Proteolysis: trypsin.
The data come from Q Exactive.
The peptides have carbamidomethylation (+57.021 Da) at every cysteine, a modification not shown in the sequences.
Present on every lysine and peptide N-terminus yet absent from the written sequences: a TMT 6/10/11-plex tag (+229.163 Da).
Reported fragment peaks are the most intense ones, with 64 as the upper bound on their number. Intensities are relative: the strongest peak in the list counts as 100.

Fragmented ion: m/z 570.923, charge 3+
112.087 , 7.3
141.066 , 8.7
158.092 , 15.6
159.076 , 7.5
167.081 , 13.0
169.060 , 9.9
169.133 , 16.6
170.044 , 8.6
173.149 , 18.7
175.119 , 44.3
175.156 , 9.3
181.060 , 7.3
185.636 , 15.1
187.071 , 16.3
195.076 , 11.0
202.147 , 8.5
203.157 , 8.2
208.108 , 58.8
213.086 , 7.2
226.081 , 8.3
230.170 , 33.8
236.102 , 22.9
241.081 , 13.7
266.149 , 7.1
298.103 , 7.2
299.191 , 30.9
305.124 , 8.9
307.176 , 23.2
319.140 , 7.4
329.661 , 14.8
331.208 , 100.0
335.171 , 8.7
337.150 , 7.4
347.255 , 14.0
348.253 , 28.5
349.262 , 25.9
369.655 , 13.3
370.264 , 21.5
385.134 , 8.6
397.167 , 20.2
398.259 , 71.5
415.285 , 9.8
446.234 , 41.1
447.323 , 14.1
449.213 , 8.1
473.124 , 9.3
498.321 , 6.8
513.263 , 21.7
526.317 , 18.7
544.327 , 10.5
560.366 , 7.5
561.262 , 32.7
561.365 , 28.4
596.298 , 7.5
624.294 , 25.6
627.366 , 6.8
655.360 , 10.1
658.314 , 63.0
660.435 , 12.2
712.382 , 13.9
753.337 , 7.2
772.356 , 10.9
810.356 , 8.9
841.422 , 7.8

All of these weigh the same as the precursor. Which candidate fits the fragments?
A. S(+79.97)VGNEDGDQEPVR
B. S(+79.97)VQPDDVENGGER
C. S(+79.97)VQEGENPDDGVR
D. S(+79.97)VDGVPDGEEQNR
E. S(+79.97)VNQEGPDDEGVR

The answer is S(+79.97)VQEGENPDDGVR, option C. In terms of matched b and y ions, the counts are 2 for A, 3 for B, 11 for C, 2 for D and 3 for E.

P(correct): 99%
Peak labels: Imm-R-NH3 (112.09), y(1)-NH3 (158.09), int EG-CO (159.08), int EG-H2O (169.06), y(1) (175.12), int EG (187.07), int PD (213.09), intact tag (230.17), y(6)^2 (329.66), y(3) (331.21), int PDDG (385.13), b(1) (397.17), b(2)-H3PO4 (398.26), y(4) (446.23), b(3)-H3PO4 (526.32), y(5) (561.26), a(3) (596.30), b(3) (624.29), b(4)-H3PO4 (655.36), y(6) (658.31), b(5)-H3PO4 (712.38), b(4) (753.34), y(7) (772.36), b(5) (810.36), b(6)-H3PO4 (841.42)